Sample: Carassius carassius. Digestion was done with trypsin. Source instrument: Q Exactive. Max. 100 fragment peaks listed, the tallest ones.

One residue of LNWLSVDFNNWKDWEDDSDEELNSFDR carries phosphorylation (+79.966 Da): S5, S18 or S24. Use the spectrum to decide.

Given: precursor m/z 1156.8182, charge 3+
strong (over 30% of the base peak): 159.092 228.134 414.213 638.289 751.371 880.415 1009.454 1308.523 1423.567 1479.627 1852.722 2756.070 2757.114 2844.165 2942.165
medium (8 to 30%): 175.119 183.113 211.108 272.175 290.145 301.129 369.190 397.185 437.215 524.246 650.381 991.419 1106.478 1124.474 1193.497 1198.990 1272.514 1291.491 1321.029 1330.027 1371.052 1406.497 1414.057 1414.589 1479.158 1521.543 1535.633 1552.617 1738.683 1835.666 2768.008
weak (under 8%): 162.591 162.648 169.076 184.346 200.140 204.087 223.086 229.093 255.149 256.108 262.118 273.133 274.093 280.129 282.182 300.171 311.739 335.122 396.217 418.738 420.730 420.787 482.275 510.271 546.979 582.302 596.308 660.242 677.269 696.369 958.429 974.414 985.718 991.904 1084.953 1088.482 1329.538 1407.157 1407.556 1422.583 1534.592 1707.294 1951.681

Take y5 at 638.289, y6 at 751.371 and y8 at 1009.454: this evidence fits S18 and not S24. Judged by y11 at 1406.497, y12 at 1521.543 and y21 at 2756.070, the fit is to S18 and not to S5. The position is S18, as in LNWLSVDFNNWKDWEDDS[Phospho]DEELNSFDR.

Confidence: 0.99
Interpreted peaks: W immonium 159.092 | y1 175.119 | a2 200.140 | b2-17 211.108 | b2 228.134 | int(NN) 229.093 | int(FN) 262.118 | int(WL-28) 272.175 | int(NW-28) 273.133 | y2 290.145 | int(WL) 300.171 | int(NW) 301.129 | b3-17 397.185 | b3 414.213 | y3 437.215 | b4-17 510.271 | y4 524.246 | y5 638.289 | b6-17 696.369 | y6 751.371 | y7 880.415 | y16-98^2+ 991.419 | y8 1009.454 | y9-18 1106.478 | y9 1124.474 | y10-98 1193.497 | y10 1291.491 | y11-98 1308.523 | y21-98^2+ 1329.538 | y11 1406.497 | b22-17^2+ 1407.556 | y23-98^2+ 1422.583 | y12-98 1423.567 | y12 1521.543 | y13-98 1552.617 | y14-98 1738.683 | y15 1951.681 | y21 2756.070 | y22-98 2757.114 | y23-98 2844.165 | y23 2942.165